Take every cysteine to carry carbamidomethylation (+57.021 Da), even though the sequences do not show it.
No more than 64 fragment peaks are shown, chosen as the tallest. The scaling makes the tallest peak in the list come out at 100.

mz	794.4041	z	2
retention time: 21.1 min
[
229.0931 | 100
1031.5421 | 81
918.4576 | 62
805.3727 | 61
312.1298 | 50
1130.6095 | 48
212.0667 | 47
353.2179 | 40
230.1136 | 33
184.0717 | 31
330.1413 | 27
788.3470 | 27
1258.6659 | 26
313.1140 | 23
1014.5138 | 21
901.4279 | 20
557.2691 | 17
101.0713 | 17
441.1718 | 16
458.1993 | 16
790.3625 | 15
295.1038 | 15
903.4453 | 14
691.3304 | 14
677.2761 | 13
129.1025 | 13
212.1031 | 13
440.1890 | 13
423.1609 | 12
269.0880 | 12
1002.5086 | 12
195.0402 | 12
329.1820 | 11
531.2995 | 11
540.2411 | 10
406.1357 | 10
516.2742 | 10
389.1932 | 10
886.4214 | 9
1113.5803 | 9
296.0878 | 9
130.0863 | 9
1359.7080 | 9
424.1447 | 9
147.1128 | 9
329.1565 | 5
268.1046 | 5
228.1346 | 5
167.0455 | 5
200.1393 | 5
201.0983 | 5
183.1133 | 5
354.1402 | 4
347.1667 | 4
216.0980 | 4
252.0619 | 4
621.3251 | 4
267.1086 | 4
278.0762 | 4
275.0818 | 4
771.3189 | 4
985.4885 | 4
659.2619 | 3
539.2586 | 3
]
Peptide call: NNTQVLINCRNNK (99%)
Mods: only the fixed ones | Molecular formula: C63H110N24O22S | Calculated mass: 1586.7947 Da | Intensity explained: 76% | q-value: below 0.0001 | Protein: Small nuclear ribonucleoprotein Sm D2 (Snrpd2, P62317) | Protein positions: 38-50 | Protein's organism: Mus musculus | Neutral mass: 1586.794 Da | Order taken from the database: R10-N12
Ions assigned: 101.0713 [immonium Q], 129.1025 [y1-H2O], 130.0863 [y1-NH3], 147.1128 [y1], 200.1393 [QV-CO internal], 201.0983 [a2], 212.0667 [b2-NH3], 212.1031 [TQ-H2O internal], 216.0980 [NT internal], 228.1346 [QV internal], 229.0931 [b2], 230.1136 [TQ internal], 275.0818 [NC internal], 312.1298 [b3-H2O], 313.1140 [b3-NH3], 329.1820 [TQV internal], 330.1413 [b3], 440.1890 [b4-H2O], 441.1718 [b4-NH3], 458.1993 [b4], 516.2742 [y8++], 531.2995 [y4], 539.2586 [b5-H2O], 540.2411 [b5-NH3], 557.2691 [b5], 621.3251 [y10-NH3++], 691.3304 [y5], 788.3470 [y6-NH3], 805.3727 [y6], 901.4279 [y7-NH3], 918.4576 [y7], 1014.5138 [y8-NH3], 1031.5421 [y8], 1113.5803 [y9-NH3], 1130.6095 [y9], 1258.6659 [y10], 1359.7080 [y11]

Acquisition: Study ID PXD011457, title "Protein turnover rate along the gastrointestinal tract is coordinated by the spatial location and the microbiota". This sample is of Mus musculus origin. Conditions of this sample: fraction: SAX fraction pH 11. Proteins were proteolysed with trypsin. Precursor fragmentation: HCD.